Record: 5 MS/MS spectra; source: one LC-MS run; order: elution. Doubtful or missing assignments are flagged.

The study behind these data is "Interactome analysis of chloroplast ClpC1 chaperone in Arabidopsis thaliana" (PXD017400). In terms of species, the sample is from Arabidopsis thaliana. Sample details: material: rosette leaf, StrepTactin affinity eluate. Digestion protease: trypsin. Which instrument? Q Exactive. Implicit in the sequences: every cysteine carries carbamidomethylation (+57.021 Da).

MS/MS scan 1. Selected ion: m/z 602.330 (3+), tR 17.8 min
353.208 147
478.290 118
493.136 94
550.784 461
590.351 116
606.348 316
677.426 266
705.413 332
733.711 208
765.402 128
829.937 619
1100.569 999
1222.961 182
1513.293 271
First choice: LRHAQVPEEARELEK 0.90
Bonds covered: 5 of 14
Matched peaks: 1100.569: y9, 829.937: b14++, 550.784: y9++, 705.413: b6, 606.348: b5, 677.426: a6, 353.208: b6++, 765.402: b13++, 478.290: b4

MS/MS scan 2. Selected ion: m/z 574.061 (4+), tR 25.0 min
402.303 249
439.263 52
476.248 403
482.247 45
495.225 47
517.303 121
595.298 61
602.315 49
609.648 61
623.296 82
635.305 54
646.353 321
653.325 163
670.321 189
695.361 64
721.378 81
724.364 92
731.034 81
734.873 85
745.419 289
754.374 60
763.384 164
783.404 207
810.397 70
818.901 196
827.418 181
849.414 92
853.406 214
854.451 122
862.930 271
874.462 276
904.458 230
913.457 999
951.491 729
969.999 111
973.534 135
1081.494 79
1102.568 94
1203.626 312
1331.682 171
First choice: IQLITAQGHQTEVEVEDVRK 0.99
Bonds covered: 13 of 19
Matched peaks: 913.457: y16++, 646.353: y5, 1203.626: y10, 745.419: y6, 874.462: y7, 862.930: y15++, 904.458: y16-H2O++, 818.901: y14-NH3++, 827.418: y14++, 1331.682: y11, 763.384: y13++, 973.534: y8, 969.999: y17++, 1102.568: y9, 734.873: y12++, 754.374: y13-H2O++, 602.315: y10++

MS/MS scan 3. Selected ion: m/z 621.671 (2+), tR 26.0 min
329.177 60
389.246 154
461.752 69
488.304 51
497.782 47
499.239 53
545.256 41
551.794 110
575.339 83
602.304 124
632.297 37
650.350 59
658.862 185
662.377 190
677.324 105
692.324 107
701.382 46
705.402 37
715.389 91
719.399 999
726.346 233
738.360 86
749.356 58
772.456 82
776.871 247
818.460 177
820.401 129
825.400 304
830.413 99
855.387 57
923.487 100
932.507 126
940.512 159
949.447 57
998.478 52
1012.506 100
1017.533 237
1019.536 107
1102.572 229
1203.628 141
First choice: unidentified

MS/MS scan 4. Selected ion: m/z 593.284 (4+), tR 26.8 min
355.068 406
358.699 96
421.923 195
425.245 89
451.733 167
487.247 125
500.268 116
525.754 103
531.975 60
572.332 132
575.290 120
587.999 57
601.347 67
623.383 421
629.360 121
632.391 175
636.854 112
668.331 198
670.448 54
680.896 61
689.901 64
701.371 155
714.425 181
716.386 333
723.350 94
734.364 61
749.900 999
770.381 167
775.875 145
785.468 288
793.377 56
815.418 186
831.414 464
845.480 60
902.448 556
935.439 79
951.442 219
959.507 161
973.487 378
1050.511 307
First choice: ASSQKPYTDGTNFAADSGFHLR 0.90
Bonds covered: 7 of 21
Matched peaks: 902.448: y8, 831.414: y7, 973.487: y9, 716.386: y6, 668.331: y12++, 451.733: y8++, 572.332: y4, 487.247: y9++, 629.360: y5, 358.699: y6++

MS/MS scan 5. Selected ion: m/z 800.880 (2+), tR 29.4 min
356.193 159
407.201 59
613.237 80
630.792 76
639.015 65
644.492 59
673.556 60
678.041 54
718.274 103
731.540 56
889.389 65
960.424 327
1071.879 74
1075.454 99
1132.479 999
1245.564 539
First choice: VAGQIGDAYLCYDR 0.90
Bonds covered: 6 of 13
Matched peaks: 1132.479: y9, 1245.564: y10, 960.424: y7, 356.193: b4, 1075.454: y8, 613.237: y4, 889.389: y6